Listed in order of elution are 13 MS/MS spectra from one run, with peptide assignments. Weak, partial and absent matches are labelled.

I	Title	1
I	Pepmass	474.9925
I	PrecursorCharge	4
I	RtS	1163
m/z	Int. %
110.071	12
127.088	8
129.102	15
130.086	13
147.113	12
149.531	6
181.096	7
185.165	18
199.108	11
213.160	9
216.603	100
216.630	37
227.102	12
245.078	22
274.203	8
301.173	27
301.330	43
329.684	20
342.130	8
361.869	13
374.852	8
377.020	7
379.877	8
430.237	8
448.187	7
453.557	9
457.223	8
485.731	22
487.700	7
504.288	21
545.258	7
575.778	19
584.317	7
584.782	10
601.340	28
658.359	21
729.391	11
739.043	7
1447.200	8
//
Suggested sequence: PEN[+0.9840]VASRSGAPTAGPGSRGK, probability 90%
Modifications: deamidation on N3; Calculated mass: 1895.9450 Da; Stretches of unproven order: P1-E2, V4-A10, P11-T12, G16-G19
What each peak is:
| m/z | ion |
|---|---|
| 147.113 | y1 |
| 504.288 | y5 |
| 601.340 | y6 |
| 301.173 | y6^2+ |
| 658.359 | y7 |
| 329.684 | y7^2+ |
| 729.391 | y8 |
| 227.102 | b2 |
| 342.130 | b3 |
| 485.731 | b10^2+ |
| 584.782 | b12^2+ |
| 129.102 | y1-H2O |
| 130.086 | y1-NH3 |
| 430.237 | y4-NH3 |
| 584.317 | y6-NH3 |
| 575.778 | b12-H2O^2+ |
| 199.108 | a2 |

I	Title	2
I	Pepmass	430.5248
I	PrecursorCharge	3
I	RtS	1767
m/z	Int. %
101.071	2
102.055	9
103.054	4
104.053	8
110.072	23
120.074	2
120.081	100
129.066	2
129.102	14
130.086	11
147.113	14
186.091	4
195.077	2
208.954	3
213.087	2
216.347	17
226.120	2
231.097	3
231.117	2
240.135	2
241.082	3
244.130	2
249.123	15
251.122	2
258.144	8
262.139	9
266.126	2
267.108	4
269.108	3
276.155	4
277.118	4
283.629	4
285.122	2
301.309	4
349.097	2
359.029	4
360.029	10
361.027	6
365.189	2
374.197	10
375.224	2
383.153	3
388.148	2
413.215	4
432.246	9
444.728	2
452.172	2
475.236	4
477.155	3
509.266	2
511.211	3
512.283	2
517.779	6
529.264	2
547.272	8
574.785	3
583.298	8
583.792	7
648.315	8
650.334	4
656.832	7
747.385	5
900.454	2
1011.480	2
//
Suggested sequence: NMHQMTDGLDK, probability 99%
Modifications: none; Calculated mass: 1288.5540 Da; Stretches of unproven order: N1-H3
What each peak is:
| m/z | ion |
|---|---|
| 147.113 | y1 |
| 262.139 | y2 |
| 375.224 | y3 |
| 432.246 | y4 |
| 547.272 | y5 |
| 648.315 | y6 |
| 383.153 | b3 |
| 511.211 | b4 |
| 129.102 | y1-H2O |
| 130.086 | y1-NH3 |
| 244.130 | y2-H2O |
| 529.264 | y5-H2O |
| 101.071 | Imm-Q |
| 104.053 | Imm-M |
| 110.072 | Imm-H |

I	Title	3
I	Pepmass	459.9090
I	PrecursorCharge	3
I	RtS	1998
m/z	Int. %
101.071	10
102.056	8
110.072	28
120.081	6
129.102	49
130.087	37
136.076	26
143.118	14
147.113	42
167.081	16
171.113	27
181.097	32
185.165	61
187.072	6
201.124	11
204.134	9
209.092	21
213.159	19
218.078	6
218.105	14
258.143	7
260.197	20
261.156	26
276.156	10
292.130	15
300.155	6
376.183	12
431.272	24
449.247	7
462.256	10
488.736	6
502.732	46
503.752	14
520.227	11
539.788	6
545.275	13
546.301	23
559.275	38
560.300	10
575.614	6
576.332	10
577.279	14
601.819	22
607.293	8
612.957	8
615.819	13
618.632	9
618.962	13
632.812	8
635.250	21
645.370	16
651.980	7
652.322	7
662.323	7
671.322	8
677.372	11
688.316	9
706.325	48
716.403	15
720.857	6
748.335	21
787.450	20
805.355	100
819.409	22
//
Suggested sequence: LGEYQAAVDGARK, probability 99%
Modifications: none; Calculated mass: 1376.7048 Da; Stretches of unproven order: Y4-Q5, G10-R12
What each peak is:
| m/z | ion |
|---|---|
| 147.113 | y1 |
| 431.272 | y4 |
| 546.301 | y5 |
| 645.370 | y6 |
| 716.403 | y7 |
| 787.450 | y8 |
| 539.788 | y10^2+ |
| 632.812 | y12^2+ |
| 171.113 | b2 |
| 300.155 | b3 |
| 662.323 | b6 |
| 129.102 | y1-H2O |
| 130.087 | y1-NH3 |
| 449.247 | y9-H2O^2+ |
| 607.293 | b12-H2O^2+ |
| 143.118 | a2 |
| 101.071 | Imm-Q |
| 102.056 | Imm-E |
| 136.076 | Imm-Y |

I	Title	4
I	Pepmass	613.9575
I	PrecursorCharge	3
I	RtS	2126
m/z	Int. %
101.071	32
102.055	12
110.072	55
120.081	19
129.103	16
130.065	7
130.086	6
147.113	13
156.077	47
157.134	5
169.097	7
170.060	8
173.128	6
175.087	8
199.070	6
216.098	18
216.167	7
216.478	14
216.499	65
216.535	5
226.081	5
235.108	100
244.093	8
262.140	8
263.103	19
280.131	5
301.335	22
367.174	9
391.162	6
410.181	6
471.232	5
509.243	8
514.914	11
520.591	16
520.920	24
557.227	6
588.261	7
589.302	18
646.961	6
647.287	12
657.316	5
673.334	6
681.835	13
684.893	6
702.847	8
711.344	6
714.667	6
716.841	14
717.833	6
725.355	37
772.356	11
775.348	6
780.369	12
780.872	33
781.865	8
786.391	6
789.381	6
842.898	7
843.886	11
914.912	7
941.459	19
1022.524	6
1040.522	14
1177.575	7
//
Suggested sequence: DFQSGQHVMVRTSPNH, probability 99%
Modifications: none; Calculated mass: 1838.8482 Da; Stretches of unproven order: D1-F2, G5-Q6, M9-V10, R11-S13, P14-N15
What each peak is:
| m/z | ion |
|---|---|
| 156.077 | y1 |
| 367.174 | y3 |
| 711.344 | y6 |
| 941.459 | y8 |
| 471.232 | y8^2+ |
| 1040.522 | y9 |
| 1177.575 | y10 |
| 589.302 | y10^2+ |
| 681.835 | y12^2+ |
| 725.355 | y13^2+ |
| 789.381 | y14^2+ |
| 263.103 | b2 |
| 391.162 | b3 |
| 842.898 | b15^2+ |
| 1022.524 | y9-H2O |
| 673.334 | y12-NH3^2+ |
| 716.841 | y13-NH3^2+ |
| 780.369 | y14-H2O^2+ |
| 780.872 | y14-NH3^2+ |
| 235.108 | a2 |
| 216.098 | internal QS |
| 410.181 | internal SGQH |
| 101.071 | Imm-Q |
| 110.072 | Imm-H |
| 120.081 | Imm-F |

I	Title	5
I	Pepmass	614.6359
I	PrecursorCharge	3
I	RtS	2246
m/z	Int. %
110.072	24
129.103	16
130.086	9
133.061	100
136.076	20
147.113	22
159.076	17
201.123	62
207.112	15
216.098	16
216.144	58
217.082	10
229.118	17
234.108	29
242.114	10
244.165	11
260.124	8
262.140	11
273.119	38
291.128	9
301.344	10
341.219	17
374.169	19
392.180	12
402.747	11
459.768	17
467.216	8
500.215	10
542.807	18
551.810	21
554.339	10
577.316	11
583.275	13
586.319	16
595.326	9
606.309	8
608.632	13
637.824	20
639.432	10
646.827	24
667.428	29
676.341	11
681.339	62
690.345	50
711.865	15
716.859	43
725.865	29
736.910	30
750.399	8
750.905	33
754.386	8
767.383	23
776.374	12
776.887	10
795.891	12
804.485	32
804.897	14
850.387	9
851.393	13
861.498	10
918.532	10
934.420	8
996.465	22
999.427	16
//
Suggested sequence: RVLGQLHGGPSSCSATGTN, probability 99%
Modifications: none; Calculated mass: 1840.8850 Da; Stretches of unproven order: R1-Q5, P10-S11
What each peak is:
| m/z | ion |
|---|---|
| 133.061 | y1 |
| 234.108 | y2 |
| 291.128 | y3 |
| 392.180 | y4 |
| 554.339 | b5 |
| 667.428 | b6 |
| 804.485 | b7 |
| 402.747 | b7^2+ |
| 861.498 | b8 |
| 918.532 | b9 |
| 459.768 | b9^2+ |
| 551.810 | b11^2+ |
| 595.326 | b12^2+ |
| 646.827 | b13^2+ |
| 690.345 | b14^2+ |
| 725.865 | b15^2+ |
| 776.374 | b16^2+ |
| 804.897 | b17^2+ |
| 216.098 | y2-H2O |
| 217.082 | y2-NH3 |
| 273.119 | y3-H2O |
| 374.169 | y4-H2O |
| 542.807 | b11-H2O^2+ |
| 586.319 | b12-H2O^2+ |
| 637.824 | b13-H2O^2+ |
| 681.339 | b14-H2O^2+ |
| 716.859 | b15-H2O^2+ |
| 767.383 | b16-H2O^2+ |
| 795.891 | b17-H2O^2+ |
| 639.432 | a6 |
| 608.632 | p-H2O^3+ |
| 159.076 | internal SA |
| 242.114 | internal GPS |
| 260.124 | internal SAT |
| 110.072 | Imm-H |

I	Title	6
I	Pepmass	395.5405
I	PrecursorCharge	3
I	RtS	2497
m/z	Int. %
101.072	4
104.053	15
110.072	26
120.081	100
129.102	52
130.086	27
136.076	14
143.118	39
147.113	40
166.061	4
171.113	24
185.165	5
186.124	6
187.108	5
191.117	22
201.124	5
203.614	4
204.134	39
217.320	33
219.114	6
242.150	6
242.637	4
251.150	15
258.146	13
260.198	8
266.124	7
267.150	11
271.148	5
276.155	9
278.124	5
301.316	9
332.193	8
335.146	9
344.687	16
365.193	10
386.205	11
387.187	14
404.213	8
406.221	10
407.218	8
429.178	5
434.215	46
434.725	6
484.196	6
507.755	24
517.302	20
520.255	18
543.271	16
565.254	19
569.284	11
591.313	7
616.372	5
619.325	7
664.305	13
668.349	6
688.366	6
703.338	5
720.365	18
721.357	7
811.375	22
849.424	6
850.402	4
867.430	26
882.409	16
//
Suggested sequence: VAFFGRTSN[+0.9840]GK, probability 90%
Modifications: deamidation on N9; Calculated mass: 1183.5986 Da; Stretches of unproven order: G5-N9
What each peak is:
| m/z | ion |
|---|---|
| 147.113 | y1 |
| 204.134 | y2 |
| 720.365 | y7 |
| 867.430 | y8 |
| 434.215 | y8^2+ |
| 507.755 | y9^2+ |
| 543.271 | y10^2+ |
| 171.113 | b2 |
| 129.102 | y1-H2O |
| 130.086 | y1-NH3 |
| 186.124 | y2-H2O |
| 187.108 | y2-NH3 |
| 703.338 | y7-NH3 |
| 850.402 | y8-NH3 |
| 849.424 | b8-NH3 |
| 143.118 | a2 |
| 191.117 | internal AF-CO |
| 219.114 | internal AF |
| 120.081 | Imm-F |

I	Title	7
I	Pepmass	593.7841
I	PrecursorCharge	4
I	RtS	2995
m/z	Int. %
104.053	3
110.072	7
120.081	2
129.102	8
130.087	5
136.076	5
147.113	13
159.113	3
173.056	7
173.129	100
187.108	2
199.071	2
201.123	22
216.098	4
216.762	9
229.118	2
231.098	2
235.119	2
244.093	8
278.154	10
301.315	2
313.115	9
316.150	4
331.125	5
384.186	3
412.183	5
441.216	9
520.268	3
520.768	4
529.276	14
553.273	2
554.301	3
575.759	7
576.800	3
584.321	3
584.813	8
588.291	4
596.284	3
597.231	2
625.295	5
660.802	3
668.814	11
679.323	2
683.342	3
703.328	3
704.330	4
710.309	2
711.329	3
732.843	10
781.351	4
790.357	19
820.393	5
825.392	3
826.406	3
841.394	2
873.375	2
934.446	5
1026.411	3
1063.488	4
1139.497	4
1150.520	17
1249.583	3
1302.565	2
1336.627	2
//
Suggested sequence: APHWTSASLTEAAAH[+15.9949]PHSPEMK, probability 15%; else APHWTSASLTEAAAHPH[+15.9949]SPEMK, probability 5%; else APHWTSASLTEAAAHP[+15.9949]HSPEMK, probability 5%; else APHWTSASLTEAAAHPHSP[+15.9949]EMK, probability 5%
What each peak is (top candidate):
| m/z | ion |
|---|---|
| 147.113 | y1 |
| 278.154 | y2 |
| 825.392 | y7 |
| 596.284 | y11^2+ |
| 660.802 | y12^2+ |
| 711.329 | y13^2+ |
| 129.102 | y1-H2O |
| 130.087 | y1-NH3 |
| 104.053 | Imm-M |
| 110.072 | Imm-H |

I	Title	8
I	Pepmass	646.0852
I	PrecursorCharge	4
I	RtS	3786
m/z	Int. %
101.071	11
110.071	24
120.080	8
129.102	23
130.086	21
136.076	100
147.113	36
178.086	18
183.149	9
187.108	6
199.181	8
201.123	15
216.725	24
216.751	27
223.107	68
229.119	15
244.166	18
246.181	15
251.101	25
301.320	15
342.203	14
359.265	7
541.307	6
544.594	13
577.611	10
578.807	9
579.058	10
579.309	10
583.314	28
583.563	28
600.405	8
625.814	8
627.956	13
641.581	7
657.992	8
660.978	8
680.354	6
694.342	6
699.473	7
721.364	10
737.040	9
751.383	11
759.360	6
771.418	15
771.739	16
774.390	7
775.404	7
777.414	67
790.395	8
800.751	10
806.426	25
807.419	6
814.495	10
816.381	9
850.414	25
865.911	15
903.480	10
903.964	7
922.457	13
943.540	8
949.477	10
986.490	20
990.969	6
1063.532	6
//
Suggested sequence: YSPQRVGLTHTMEHEDVIQIVK with an M+1 precursor, probability 95%
Modifications: none; Calculated mass: 2579.3166 Da; Stretches of unproven order: P3-H10, T11-H14
What each peak is:
| m/z | ion |
|---|---|
| 147.113 | y1 |
| 246.181 | y2 |
| 359.265 | y3 |
| 244.166 | y4^2+ |
| 600.405 | y5 |
| 699.473 | y6 |
| 814.495 | y7 |
| 943.540 | y8 |
| 721.364 | y12^2+ |
| 777.414 | y20^3+ |
| 583.314 | y20^4+ |
| 806.426 | y21^3+ |
| 251.101 | b2 |
| 627.956 | b16^3+ |
| 990.969 | b17^2+ |
| 660.978 | b17^3+ |
| 129.102 | y1-H2O |
| 130.086 | y1-NH3 |
| 223.107 | a2 |
| 641.581 | p-NH3^4+ |
| 101.071 | Imm-Q |
| 110.071 | Imm-H |
| 136.076 | Imm-Y |
| 583.563 | y20^4+ isotope |

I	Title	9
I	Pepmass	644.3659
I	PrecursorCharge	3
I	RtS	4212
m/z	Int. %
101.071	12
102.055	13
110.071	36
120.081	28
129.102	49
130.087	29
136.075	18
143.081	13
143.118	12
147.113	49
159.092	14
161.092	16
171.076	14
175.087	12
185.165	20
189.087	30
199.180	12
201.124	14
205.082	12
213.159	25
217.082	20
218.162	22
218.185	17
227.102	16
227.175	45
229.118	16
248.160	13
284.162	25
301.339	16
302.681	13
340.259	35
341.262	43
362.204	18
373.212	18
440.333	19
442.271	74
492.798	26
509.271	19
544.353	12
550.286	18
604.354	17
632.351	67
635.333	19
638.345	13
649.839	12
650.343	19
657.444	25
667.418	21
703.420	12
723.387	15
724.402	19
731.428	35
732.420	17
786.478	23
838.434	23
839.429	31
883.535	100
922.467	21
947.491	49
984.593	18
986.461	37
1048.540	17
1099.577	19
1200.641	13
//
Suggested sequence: GR[+14.0157]GFSIVTDTPELQRLK, probability 80%
What each peak is:
| m/z | ion |
|---|---|
| 147.113 | y1 |
| 544.353 | y4 |
| 657.444 | y5 |
| 786.478 | y6 |
| 883.535 | y7 |
| 442.271 | y7^2+ |
| 984.593 | y8 |
| 492.798 | y8^2+ |
| 1200.641 | y10 |
| 632.351 | b6 |
| 731.428 | b7 |
| 947.491 | b9 |
| 1048.540 | b10 |
| 129.102 | y1-H2O |
| 130.087 | y1-NH3 |
| 604.354 | a6 |
| 703.420 | a7 |
| 101.071 | Imm-Q |
| 102.055 | Imm-E |
| 120.081 | Imm-F |

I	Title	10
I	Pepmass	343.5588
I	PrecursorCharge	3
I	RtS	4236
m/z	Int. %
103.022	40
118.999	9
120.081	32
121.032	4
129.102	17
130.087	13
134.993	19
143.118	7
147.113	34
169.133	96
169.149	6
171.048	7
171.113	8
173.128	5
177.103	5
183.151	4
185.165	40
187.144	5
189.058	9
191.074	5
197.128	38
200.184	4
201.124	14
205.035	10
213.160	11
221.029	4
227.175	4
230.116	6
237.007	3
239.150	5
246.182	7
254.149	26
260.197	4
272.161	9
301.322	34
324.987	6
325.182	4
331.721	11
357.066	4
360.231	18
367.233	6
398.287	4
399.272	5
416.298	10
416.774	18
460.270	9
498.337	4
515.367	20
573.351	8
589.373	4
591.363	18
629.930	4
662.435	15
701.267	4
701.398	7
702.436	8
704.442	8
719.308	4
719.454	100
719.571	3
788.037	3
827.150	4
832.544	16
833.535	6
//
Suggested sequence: PVLGFVRLK, probability 99%
Modifications: none; Calculated mass: 1027.6542 Da; Stretches of unproven order: P1-V2
What each peak is:
| m/z | ion |
|---|---|
| 147.113 | y1 |
| 260.197 | y2 |
| 416.298 | y3 |
| 515.367 | y4 |
| 662.435 | y5 |
| 331.721 | y5^2+ |
| 719.454 | y6 |
| 360.231 | y6^2+ |
| 832.544 | y7 |
| 416.774 | y7^2+ |
| 197.128 | b2 |
| 367.233 | b4 |
| 129.102 | y1-H2O |
| 130.087 | y1-NH3 |
| 398.287 | y3-H2O |
| 399.272 | y3-NH3 |
| 498.337 | y4-NH3 |
| 702.436 | y6-NH3 |
| 169.133 | a2 |
| 143.118 | internal LG-CO |
| 171.113 | internal LG |
| 185.165 | internal VL-CO |
| 213.160 | internal VL |
| 460.270 | internal GFVR |
| 120.081 | Imm-F |

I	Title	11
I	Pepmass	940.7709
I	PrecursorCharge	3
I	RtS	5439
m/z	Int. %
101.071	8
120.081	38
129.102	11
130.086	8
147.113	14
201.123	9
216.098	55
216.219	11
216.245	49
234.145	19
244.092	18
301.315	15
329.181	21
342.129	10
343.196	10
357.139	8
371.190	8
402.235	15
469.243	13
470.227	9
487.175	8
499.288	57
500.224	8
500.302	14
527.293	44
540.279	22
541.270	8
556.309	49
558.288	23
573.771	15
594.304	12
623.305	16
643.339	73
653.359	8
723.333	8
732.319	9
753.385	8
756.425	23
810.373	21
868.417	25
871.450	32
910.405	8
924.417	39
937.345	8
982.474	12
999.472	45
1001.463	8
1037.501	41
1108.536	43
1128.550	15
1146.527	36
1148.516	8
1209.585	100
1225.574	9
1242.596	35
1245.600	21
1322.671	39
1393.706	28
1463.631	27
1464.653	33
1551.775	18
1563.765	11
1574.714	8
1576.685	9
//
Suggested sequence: ERIQPEDMFVCDINEQDISGPPASK with an M+2 precursor, probability 98%
Modifications: none; Calculated mass: 2817.2949 Da; Stretches of unproven order: E1-Q4, P5-E6, M8-F9, C11-D12, P22-A23
What each peak is:
| m/z | ion |
|---|---|
| 147.113 | y1 |
| 234.145 | y2 |
| 402.235 | y4 |
| 499.288 | y5 |
| 556.309 | y6 |
| 643.339 | y7 |
| 756.425 | y8 |
| 871.450 | y9 |
| 1128.550 | y11 |
| 1242.596 | y12 |
| 527.293 | b4 |
| 753.385 | b6 |
| 868.417 | b7 |
| 1146.527 | b9 |
| 573.771 | b9^2+ |
| 1245.600 | b10 |
| 623.305 | b10^2+ |
| 1463.631 | b12 |
| 732.319 | b12^2+ |
| 910.405 | b15^2+ |
| 129.102 | y1-H2O |
| 130.086 | y1-NH3 |
| 1225.574 | y12-NH3 |
| 201.123 | internal IS |
| 216.098 | internal NE-CO |
| 244.092 | internal NE |
| 342.129 | internal PED |
| 487.175 | internal NEQD |
| 101.071 | Imm-Q |
| 120.081 | Imm-F |

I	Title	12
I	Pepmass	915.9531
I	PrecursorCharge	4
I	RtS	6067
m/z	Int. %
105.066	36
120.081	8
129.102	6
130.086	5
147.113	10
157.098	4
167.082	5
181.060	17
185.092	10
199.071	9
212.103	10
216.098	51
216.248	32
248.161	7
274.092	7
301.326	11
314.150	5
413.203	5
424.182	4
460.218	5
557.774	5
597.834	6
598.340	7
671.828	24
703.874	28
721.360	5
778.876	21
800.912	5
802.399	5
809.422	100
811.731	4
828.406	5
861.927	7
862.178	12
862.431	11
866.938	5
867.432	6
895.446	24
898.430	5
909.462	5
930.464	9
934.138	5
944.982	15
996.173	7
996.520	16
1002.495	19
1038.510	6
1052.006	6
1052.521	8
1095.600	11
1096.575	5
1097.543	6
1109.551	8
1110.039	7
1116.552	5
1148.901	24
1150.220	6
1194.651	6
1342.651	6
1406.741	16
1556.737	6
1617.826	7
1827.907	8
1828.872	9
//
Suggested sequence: SQPSFQWRQPSLDVDVGDPNPDVVSFRATWTK with an M+1 precursor, probability 90%
Modifications: none; Calculated mass: 3658.7805 Da; Stretches of unproven order: S1-Q2, S4-F5, Q6-L12, D13-V14, P19-N20, P21-D22, S25-W30
What each peak is:
| m/z | ion |
|---|---|
| 147.113 | y1 |
| 248.161 | y2 |
| 996.520 | y8 |
| 1095.600 | y9 |
| 1194.651 | y10 |
| 597.834 | y10^2+ |
| 1406.741 | y12 |
| 703.874 | y12^2+ |
| 1617.826 | y14 |
| 809.422 | y14^2+ |
| 866.938 | y15^2+ |
| 895.446 | y16^2+ |
| 944.982 | y17^2+ |
| 1002.495 | y18^2+ |
| 1109.551 | y20^2+ |
| 1038.510 | y27^3+ |
| 1116.552 | y29^3+ |
| 1148.901 | y30^3+ |
| 861.927 | y30^4+ |
| 216.098 | b2 |
| 129.102 | y1-H2O |
| 130.086 | y1-NH3 |
| 800.912 | y14-NH3^2+ |
| 199.071 | b2-NH3 |
| 157.098 | internal VG |
| 167.082 | internal PS-H2O |
| 185.092 | internal PS |
| 212.103 | internal PN |
| 413.203 | internal PSLD |
| 424.182 | internal DPNP |
| 460.218 | internal QPSF |
| 802.399 | internal PSFQWR |
| 120.081 | Imm-F |
| 598.340 | y10^2+ isotope |
| 862.178 | y30^4+ isotope |
| 862.431 | y30^4+ 2nd isotope |

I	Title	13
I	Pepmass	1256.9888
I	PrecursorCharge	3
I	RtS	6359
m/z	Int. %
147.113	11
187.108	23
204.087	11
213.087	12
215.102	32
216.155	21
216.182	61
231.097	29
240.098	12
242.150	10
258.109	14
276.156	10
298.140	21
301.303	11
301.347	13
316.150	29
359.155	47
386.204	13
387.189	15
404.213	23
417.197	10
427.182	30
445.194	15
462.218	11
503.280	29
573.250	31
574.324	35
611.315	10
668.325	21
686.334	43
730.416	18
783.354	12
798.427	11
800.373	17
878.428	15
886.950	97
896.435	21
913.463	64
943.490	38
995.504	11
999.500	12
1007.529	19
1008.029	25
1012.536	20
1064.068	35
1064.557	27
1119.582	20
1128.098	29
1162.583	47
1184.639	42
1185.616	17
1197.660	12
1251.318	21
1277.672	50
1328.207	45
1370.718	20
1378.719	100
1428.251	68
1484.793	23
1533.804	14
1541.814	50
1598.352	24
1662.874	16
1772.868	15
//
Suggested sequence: DVTEQLNLVTTWLQLQIPRIEDGNNFGVAVQEK with an M+1 precursor, probability 99%
Modifications: none; Calculated mass: 3766.9530 Da; Stretches of unproven order: D1-V2, P18-D22, G23-F26, G27-V28
What each peak is:
| m/z | ion |
|---|---|
| 147.113 | y1 |
| 276.156 | y2 |
| 404.213 | y3 |
| 503.280 | y4 |
| 574.324 | y5 |
| 730.416 | y7 |
| 1162.583 | y11 |
| 1772.868 | y16 |
| 886.950 | y16^2+ |
| 943.490 | y17^2+ |
| 1007.529 | y18^2+ |
| 1064.068 | y19^2+ |
| 1128.098 | y20^2+ |
| 1184.639 | y21^2+ |
| 1277.672 | y22^2+ |
| 1328.207 | y23^2+ |
| 1378.719 | y24^2+ |
| 1428.251 | y25^2+ |
| 1484.793 | y26^2+ |
| 1541.814 | y27^2+ |
| 1598.352 | y28^2+ |
| 215.102 | b2 |
| 316.150 | b3 |
| 445.194 | b4 |
| 573.250 | b5 |
| 686.334 | b6 |
| 800.373 | b7 |
| 913.463 | b8 |
| 1012.536 | b9 |
| 386.204 | y3-H2O |
| 387.189 | y3-NH3 |
| 878.428 | y16-NH3^2+ |
| 1119.582 | y20-NH3^2+ |
| 298.140 | b3-H2O |
| 427.182 | b4-H2O |
| 668.325 | b6-H2O |
| 783.354 | b7-NH3 |
| 896.435 | b8-NH3 |
| 995.504 | b9-NH3 |
| 187.108 | a2 |
| 417.197 | a4 |
| 213.087 | internal TE-H2O |
| 231.097 | internal TE |
| 240.098 | internal EQ-H2O |
| 242.150 | internal QL |
| 258.109 | internal EQ |
| 359.155 | internal TEQ |
| 611.315 | internal PRIED |
| 1008.029 | y18^2+ isotope |

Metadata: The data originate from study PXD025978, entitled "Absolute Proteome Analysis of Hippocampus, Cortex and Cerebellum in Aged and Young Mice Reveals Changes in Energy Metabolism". The sample was obtained from Mus musculus. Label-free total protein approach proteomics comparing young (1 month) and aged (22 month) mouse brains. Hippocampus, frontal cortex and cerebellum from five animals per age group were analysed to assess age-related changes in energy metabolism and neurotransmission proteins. Sample conditions: strain: C57BL/10J; extract: SDS lysate, MED FASP LysC and trypsin digest. The protein sample was treated with trypsin for digestion. Peptides were fragmented with HCD and the spectra were recorded on Q Exactive HF.